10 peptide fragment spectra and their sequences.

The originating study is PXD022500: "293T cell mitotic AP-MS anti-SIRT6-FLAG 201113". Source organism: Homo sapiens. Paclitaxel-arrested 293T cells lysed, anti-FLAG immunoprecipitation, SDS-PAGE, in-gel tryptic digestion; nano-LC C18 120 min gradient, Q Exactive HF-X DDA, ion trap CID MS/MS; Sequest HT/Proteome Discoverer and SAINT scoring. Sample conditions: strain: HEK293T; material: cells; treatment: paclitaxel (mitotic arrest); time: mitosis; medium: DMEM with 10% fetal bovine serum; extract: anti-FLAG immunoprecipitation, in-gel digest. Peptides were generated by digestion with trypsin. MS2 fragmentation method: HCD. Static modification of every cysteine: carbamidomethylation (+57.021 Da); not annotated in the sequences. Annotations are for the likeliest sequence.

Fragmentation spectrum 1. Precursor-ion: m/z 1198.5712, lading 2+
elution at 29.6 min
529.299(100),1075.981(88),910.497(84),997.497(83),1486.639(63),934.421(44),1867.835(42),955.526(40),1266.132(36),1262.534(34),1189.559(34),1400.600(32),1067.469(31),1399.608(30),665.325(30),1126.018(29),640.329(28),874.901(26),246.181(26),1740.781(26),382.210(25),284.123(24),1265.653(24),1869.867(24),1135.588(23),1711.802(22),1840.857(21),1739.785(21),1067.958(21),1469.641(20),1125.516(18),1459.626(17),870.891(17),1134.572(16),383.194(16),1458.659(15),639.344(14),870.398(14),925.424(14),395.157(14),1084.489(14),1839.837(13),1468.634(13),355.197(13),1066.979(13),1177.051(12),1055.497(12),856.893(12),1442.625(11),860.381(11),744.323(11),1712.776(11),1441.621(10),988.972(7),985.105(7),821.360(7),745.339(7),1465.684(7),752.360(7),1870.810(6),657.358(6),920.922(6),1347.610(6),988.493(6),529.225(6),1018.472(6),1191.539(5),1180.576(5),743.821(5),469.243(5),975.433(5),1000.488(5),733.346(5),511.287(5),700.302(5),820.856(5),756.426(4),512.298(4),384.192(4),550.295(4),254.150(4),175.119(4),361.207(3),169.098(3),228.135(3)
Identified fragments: y2 at 246.181, y3 at 361.207, y5 at 529.299, y6 at 657.358, y7 at 756.426, y9 at 910.497, y11 at 1134.572, y18^2 at 997.497, b5 at 745.339, b7 at 975.433, b10 at 1262.534, b11 at 1399.608, b11^2 at 700.302, b12 at 1486.639, b12^2 at 743.821, b14^2 at 820.856, b15 at 1739.785, b15^2 at 870.398, b16 at 1867.835, b16^2 at 934.421, b18^2 at 1018.472, b19^2 at 1075.981, b20^2 at 1125.516, y5-18 at 511.287, y6-18 at 639.344, y6-17 at 640.329, y18-18^2 at 988.493, y18-17^2 at 988.972, b12-18 at 1468.634, b16-18^2 at 925.424, b19-18^2 at 1066.979, b19-17^2 at 1067.469, a16 at 1839.837, parent-18^2 at 1189.559, int PA at 169.098, int VQ at 228.135, int PGV at 254.150, int PAD at 284.123, int PGVQ at 382.210, int PADV at 383.194, int PGVQPA at 550.295, b14^2 iso1 at 821.360, b20^2 iso1 at 1126.018, b11 iso1 at 1400.600, b12-18 iso1 at 1469.641, b15 iso1 at 1740.781
Proposed peptide: TWDWRETGTEHSPGVQPADVK
How sure: 0.99
Modified residues: none; Theoretical neutral mass: 2395.1193 Da

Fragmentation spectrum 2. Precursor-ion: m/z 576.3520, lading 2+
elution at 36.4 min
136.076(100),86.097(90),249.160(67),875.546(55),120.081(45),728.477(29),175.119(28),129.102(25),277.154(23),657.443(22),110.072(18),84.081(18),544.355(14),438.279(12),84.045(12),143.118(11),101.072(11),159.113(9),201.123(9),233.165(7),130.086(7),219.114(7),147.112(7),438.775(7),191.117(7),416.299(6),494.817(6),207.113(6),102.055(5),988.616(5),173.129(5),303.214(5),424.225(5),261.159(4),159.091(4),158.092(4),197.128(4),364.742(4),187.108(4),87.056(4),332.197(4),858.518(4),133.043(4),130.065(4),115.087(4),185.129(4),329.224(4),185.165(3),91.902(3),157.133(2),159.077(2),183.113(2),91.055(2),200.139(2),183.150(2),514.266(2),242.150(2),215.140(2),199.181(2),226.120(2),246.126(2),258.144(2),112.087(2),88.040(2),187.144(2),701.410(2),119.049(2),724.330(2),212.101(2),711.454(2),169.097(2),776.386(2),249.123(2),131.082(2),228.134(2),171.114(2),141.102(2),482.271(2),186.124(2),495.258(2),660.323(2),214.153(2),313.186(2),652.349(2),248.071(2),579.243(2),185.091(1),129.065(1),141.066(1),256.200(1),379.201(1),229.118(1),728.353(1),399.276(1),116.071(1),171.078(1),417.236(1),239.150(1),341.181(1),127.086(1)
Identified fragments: y1 at 175.119, y2 at 303.214, y3 at 416.299, y4 at 544.355, y5 at 657.443, y5^2 at 329.224, y6 at 728.477, y6^2 at 364.742, y7 at 875.546, y7^2 at 438.279, y8^2 at 494.817, b2 at 277.154, b3 at 424.225, b4 at 495.258, y1-17 at 158.092, y3-17 at 399.276, y6-17 at 711.454, y7-17 at 858.518, a2 at 249.160, int AL-28 at 157.133, int AL at 185.129, int FA-28 at 191.117, int LQ-28 at 214.153, int FA at 219.114, int LF-28 at 233.165, int LQ at 242.150, int LF at 261.159, int ALQ at 313.186, int LFA at 332.197, imm(Q-17) at 84.045, imm(K-17) at 84.081, imm(L/I) at 86.097, imm(Q) at 101.072, imm(R-17) at 112.087, imm(F) at 120.081, imm(Y) at 136.076
Proposed peptide: YLFALQLKR
How sure: 0.99
Modified residues: none; Theoretical neutral mass: 1150.6863 Da

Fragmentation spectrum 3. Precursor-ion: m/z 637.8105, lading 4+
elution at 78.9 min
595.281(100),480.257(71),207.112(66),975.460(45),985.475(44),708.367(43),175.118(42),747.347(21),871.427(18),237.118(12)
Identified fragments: y1 at 175.118, y4 at 480.257, y5 at 595.281, y6 at 708.367, y7 at 871.427, y8 at 985.475, b6 at 747.347, b8 at 975.460, a2 at 207.112
Proposed peptide: SFDFIHLDPFGTSVNYLDSAFR
How sure: 0.90
Modified residues: none; Theoretical neutral mass: 2547.2070 Da

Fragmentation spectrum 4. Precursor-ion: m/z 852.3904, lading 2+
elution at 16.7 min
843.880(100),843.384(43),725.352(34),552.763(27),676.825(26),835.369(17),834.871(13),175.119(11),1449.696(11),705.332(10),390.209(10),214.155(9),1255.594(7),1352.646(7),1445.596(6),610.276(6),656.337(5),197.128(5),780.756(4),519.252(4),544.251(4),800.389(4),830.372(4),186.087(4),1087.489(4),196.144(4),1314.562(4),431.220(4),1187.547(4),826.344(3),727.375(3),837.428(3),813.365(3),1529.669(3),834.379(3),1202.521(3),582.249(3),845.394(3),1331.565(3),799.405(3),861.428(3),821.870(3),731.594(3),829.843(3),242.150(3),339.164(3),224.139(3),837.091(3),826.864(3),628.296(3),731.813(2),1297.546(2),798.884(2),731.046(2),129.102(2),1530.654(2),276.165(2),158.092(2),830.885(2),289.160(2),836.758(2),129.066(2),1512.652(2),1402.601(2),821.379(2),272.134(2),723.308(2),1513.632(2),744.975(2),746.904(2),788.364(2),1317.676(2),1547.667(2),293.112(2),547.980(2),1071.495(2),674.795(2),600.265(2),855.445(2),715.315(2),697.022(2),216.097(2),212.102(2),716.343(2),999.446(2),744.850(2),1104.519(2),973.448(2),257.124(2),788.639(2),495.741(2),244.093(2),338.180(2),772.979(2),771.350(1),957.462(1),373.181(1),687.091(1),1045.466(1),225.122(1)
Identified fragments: y1 at 175.119, y2 at 289.160, y3 at 390.209, y4 at 519.252, y5 at 705.332, y6 at 861.428, y6^2 at 431.220, y7^2 at 495.741, y8 at 1104.519, y8^2 at 552.763, y9^2 at 610.276, y10^2 at 674.795, y11^2 at 731.813, y12^2 at 788.364, b2 at 242.150, b5 at 600.265, b8 at 999.446, b10 at 1314.562, b12 at 1529.669, y1-17 at 158.092, y2-17 at 272.134, y3-17 at 373.181, y7-17 at 973.448, y8-17 at 1087.489, y8-17^2 at 544.251, y9-17 at 1202.521, y10-17 at 1331.565, y11-17 at 1445.596, y11-17^2 at 723.308, b2-18 at 224.139, b2-17 at 225.122, b3-18 at 338.180, b3-17 at 339.164, b5-18 at 582.249, b10-17 at 1297.546, b12-17 at 1512.652, a2 at 214.155, parent-18^2 at 843.384, parent-17^2 at 843.880, int TN at 216.097, int NE at 244.093
Proposed peptide: QINEDNERWETNR
How sure: 0.99
Modified residues: none; Theoretical neutral mass: 1702.7659 Da

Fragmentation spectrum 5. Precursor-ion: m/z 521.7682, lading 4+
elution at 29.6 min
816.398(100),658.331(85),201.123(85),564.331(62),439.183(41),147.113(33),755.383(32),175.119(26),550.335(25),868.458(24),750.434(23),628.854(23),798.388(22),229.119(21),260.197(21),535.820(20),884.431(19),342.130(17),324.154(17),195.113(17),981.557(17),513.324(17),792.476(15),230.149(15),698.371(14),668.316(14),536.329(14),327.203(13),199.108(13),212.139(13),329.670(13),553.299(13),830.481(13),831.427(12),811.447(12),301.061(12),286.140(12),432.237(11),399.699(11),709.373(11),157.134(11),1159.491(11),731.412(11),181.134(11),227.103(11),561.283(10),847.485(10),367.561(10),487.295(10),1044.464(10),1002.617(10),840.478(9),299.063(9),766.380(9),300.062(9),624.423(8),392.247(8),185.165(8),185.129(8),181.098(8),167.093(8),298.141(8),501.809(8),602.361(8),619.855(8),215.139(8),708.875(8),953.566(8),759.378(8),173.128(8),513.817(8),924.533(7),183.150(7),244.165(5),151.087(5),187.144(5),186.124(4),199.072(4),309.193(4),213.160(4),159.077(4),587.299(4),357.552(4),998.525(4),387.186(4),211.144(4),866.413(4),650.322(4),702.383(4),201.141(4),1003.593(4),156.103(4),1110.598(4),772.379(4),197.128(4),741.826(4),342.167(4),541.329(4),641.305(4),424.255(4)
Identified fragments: y1 at 147.113, y2 at 260.197, y3^2 at 187.144, y8^2 at 487.295, y9^2 at 535.820, y9^3 at 357.552, y10^2 at 564.331, y11^2 at 628.854, y12^2 at 708.875, y13^2 at 766.380, b2 at 230.149, b3 at 327.203, b4 at 424.255, b5 at 553.299, b6 at 668.316, y11-18^2 at 619.855, b2-18 at 212.139, b3-18 at 309.193, b6-18 at 650.322, int PAE at 298.141, int PPE at 324.154, int PED at 342.130, int PPED at 439.183, y12^2 iso1 at 709.373
Proposed peptide: KTPPEDCEGPFRPAEILK
How sure: 0.99
Modified residues: only the fixed ones; Theoretical neutral mass: 2083.0408 Da

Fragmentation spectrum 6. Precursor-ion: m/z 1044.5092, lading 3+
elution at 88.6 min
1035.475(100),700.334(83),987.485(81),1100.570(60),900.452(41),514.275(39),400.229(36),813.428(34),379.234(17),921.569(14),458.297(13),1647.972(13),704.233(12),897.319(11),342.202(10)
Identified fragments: y3 at 400.229, y4 at 514.275, y6 at 700.334, y7 at 813.428, y8 at 900.452, y9 at 987.485, y10 at 1100.570, b6 at 704.233
Proposed peptide: SEEDNELNLPNLAAAYSSILSSLGENPQR
How sure: 0.90
Modified residues: none; Theoretical neutral mass: 3130.5055 Da

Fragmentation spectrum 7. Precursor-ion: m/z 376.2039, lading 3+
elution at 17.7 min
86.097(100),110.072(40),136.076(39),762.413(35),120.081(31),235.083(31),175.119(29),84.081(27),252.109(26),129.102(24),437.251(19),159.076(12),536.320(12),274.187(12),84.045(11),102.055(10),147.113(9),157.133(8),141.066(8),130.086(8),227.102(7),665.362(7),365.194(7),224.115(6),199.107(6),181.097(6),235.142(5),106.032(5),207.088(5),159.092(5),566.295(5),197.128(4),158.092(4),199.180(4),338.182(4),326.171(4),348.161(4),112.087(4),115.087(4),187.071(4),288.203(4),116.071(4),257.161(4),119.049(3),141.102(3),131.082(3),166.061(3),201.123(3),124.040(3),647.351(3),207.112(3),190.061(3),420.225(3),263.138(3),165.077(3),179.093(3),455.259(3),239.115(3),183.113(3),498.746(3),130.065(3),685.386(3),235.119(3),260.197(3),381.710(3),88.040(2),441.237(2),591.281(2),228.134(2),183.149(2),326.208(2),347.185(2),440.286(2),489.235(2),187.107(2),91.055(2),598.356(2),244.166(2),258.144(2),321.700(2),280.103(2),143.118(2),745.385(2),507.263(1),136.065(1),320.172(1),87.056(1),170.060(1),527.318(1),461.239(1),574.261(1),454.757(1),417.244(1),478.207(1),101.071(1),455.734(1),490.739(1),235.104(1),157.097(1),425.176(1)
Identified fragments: y1 at 175.119, y2 at 274.187, y3 at 437.251, y4 at 536.320, y5 at 665.362, y6 at 762.413, y6^2 at 381.710, y8^2 at 507.263, b2 at 228.134, b3 at 365.194, y1-17 at 158.092, y2-17 at 257.161, y3-17 at 420.225, y5-18 at 647.351, y6-17 at 745.385, y7-18^2 at 441.237, y8-17^2 at 498.746, b3-18 at 347.185, b5-17 at 574.261, int PE-28 at 199.107, int NH-28 at 224.115, int PE at 227.102, int HP at 235.119, int VY-28 at 235.142, int NH at 252.109, int VY at 263.138, int PEV at 326.171, int NHPE at 478.207, int PEVY at 489.235, imm(E-18) at 84.045, imm(L/I) at 86.097, imm(N) at 87.056, imm(E) at 102.055, imm(H) at 110.072, imm(R-17) at 112.087, imm(Y) at 136.076
Proposed peptide: LNHPEVYVR
How sure: 0.99
Modified residues: none; Theoretical neutral mass: 1125.5931 Da

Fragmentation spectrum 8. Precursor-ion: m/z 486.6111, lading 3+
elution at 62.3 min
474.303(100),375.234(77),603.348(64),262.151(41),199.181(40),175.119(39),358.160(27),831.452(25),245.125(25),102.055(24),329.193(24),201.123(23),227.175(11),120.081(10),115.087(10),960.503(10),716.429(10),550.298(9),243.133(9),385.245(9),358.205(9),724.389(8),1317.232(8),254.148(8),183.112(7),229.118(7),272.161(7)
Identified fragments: y1 at 175.119, y2 at 262.151, y3 at 375.234, y4 at 474.303, y5 at 603.348, y6 at 716.429, y7 at 831.452, y8 at 960.503, b2 at 227.175, b4 at 385.245, y2-17 at 245.125, y3-17 at 358.205, b7-18 at 724.389, a2 at 199.181, int LS-18 at 183.112, int LS at 201.123, int DL at 229.118, int LE at 243.133, int LSA-18 at 254.148, int LSA at 272.161, int LED at 358.160, imm(E) at 102.055
Proposed peptide: LLSALEDLEVLSR
How sure: 0.99
Modified residues: none; Theoretical neutral mass: 1456.8137 Da

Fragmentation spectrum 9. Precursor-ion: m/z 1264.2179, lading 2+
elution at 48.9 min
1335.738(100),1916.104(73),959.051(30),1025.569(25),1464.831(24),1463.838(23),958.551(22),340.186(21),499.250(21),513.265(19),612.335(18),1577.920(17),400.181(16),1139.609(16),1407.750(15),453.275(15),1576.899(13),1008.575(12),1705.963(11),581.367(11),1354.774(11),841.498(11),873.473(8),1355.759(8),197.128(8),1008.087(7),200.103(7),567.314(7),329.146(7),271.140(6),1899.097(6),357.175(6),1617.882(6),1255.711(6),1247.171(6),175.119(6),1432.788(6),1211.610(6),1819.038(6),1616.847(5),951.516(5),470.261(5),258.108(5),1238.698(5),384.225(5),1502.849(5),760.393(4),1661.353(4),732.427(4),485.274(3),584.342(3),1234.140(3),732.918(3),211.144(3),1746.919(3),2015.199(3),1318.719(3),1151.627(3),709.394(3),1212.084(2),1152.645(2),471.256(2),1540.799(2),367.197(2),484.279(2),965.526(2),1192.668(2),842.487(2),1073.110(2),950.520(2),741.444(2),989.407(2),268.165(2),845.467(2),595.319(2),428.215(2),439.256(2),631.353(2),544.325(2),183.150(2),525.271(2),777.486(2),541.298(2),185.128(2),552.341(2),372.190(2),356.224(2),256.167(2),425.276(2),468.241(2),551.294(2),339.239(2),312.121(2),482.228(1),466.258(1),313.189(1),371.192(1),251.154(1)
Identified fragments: y1 at 175.119, y4 at 544.325, y5 at 631.353, y7 at 841.498, y9 at 1025.569, y10 at 1139.609, y11 at 1238.698, y12 at 1335.738, y13 at 1463.838, y13^2 at 732.427, y14 at 1576.899, y15 at 1705.963, y16 at 1819.038, y17 at 1916.104, y17^2 at 958.551, y18 at 2015.199, y18^2 at 1008.087, b2 at 185.128, b3 at 256.167, b4 at 384.225, b5 at 513.265, b6 at 612.335, b7 at 709.394, b9 at 951.516, b14 at 1502.849, y12-17 at 1318.719, y17-17 at 1899.097, b4-17 at 367.197, b6-17 at 595.319, a5 at 485.274, a6 at 584.342, parent-17^2 at 1255.711, int PI-28 at 183.150, int VP at 197.128, int AQ at 200.103, int PI at 211.144, int QE at 258.108, int AAQ at 271.140, int AQE at 329.146, int IKP at 339.239, int PIE at 340.186, int QEV at 357.175, int AAQE at 400.181, int AQEV at 428.215, int EVPI at 439.256, int PIEIK at 581.367, y17^2 iso1 at 959.051, y13 iso1 at 1464.831
Proposed peptide: IAAQEVPIEIKPVNPSPLSQLQR
How sure: 0.99
Modified residues: none; Theoretical neutral mass: 2526.4170 Da

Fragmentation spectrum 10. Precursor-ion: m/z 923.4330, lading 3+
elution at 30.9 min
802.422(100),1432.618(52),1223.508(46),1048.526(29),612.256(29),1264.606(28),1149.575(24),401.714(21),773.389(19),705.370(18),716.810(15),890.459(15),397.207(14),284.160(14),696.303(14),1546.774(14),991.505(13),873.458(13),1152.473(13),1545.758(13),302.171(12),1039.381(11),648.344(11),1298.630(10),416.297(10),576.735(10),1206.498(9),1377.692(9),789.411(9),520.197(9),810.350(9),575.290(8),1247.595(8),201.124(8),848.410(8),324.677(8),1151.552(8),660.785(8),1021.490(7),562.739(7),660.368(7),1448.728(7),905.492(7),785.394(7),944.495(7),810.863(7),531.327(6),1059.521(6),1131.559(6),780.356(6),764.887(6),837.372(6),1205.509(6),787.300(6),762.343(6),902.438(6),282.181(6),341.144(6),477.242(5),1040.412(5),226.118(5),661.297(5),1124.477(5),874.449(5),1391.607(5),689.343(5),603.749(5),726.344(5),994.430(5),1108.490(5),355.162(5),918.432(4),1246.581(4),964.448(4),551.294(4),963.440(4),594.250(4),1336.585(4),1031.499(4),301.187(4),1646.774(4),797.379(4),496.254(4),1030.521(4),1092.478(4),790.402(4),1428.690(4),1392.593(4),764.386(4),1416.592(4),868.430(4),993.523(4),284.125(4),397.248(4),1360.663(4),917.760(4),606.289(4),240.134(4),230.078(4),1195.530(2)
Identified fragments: y3 at 416.297, y4 at 531.327, y5 at 660.368, y6 at 789.411, y7 at 890.459, y8 at 991.505, y8^2 at 496.254, y9 at 1048.526, y10 at 1149.575, y10^2 at 575.290, y11 at 1264.606, y12 at 1377.692, y12^2 at 689.343, y13 at 1448.728, y14 at 1545.758, y14^2 at 773.389, b2 at 230.078, b7 at 787.300, b9 at 1039.381, b9^2 at 520.197, b10 at 1152.473, b10^2 at 576.735, b11 at 1223.508, b11^2 at 612.256, b12^2 at 660.785, b13 at 1391.607, b13^2 at 696.303, b15^2 at 810.350, y9-18 at 1030.521, y9-17 at 1031.499, y10-18 at 1131.559, y11-18 at 1246.581, y11-17 at 1247.595, y12-17 at 1360.663, y14-18^2 at 764.386, y14-17^2 at 764.887, b11-18 at 1205.509, b11-17 at 1206.498, b11-17^2 at 603.749, a10 at 1124.477, parent-17^3 at 917.760, int APA at 240.134, int LAP at 282.181, int DLAP at 397.207, y14 iso1 at 1546.774
Proposed peptide: DNGEFSHHDLAPALDTGTTEEDRLK
How sure: 0.99
Modified residues: none; Theoretical neutral mass: 2767.2685 Da